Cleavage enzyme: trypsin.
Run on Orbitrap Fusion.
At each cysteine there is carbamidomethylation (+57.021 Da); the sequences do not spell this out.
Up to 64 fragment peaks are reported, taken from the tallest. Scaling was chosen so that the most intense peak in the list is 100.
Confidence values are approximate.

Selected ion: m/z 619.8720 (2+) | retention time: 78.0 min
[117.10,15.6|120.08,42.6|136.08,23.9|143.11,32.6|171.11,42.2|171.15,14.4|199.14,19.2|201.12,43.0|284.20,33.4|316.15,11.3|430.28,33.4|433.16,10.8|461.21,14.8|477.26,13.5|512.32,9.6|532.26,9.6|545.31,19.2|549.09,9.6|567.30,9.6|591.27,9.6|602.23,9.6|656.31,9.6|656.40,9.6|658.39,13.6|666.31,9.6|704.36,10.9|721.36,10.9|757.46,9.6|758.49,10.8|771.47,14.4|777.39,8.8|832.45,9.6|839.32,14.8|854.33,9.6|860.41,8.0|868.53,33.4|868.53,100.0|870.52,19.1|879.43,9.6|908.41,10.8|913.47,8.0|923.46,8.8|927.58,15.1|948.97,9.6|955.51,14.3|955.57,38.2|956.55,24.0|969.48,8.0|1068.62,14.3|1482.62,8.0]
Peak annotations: b2 = 171.11, b3 = 284.20, y4 = 430.28, y5 = 545.31, y6 = 658.39, y7 = 771.47, y8 = 868.53, y9 = 955.57
Peptide call: GILSPLLDAIAR, probability 0.99
Mods: none | Precursor error: -8.0 ppm | Intensity explained: 25% | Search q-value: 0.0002 | Observed mass: 1237.729 Da | Order not shown by the fragments: G1-I2, A9-R12